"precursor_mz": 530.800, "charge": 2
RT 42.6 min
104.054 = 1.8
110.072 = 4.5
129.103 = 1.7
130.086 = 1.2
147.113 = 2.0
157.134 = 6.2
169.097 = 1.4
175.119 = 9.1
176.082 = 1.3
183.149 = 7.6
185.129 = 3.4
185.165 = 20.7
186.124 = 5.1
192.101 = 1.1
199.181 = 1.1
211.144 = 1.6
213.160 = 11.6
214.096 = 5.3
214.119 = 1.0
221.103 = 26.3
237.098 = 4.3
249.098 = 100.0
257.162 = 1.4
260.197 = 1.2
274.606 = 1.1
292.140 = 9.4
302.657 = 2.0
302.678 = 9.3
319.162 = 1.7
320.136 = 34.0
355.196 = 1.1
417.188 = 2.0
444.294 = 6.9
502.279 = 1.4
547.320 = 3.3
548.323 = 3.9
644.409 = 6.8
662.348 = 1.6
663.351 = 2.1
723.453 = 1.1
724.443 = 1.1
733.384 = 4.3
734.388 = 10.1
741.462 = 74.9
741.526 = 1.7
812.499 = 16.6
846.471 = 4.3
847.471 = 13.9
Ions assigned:
mz,ion
110.07,Imm-H
169.10,int. AP
175.12,y1
183.15,int. PL-CO
185.17,int. IV-CO
211.14,int. PL
213.16,int. IV
221.10,a2
249.10,b2
257.16,y2-NH3
292.14,a3
320.14,b3
355.20,int. PLSG
417.19,b4
444.29,y4
644.41,y6
723.45,y7-H2O
741.46,y7
812.50,y8
ID: (pyro)-QHAPLSGIVR - 0.98
Modified residues: cyclisation to pyroglutamate on the N-terminus | Molecular formula: C47H77N15O13 | Measured neutral mass: 1059.585 Da | Order not fixed by the main ion series: Q1-H2, L5-S6, G7-V9

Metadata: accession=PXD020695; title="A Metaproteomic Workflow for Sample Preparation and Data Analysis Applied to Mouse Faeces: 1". The sample: organism: mouse gut metagenome; material: faeces. Digested with trypsin. The fragmentation method was HCD, and the measurements were made on Q Exactive HF.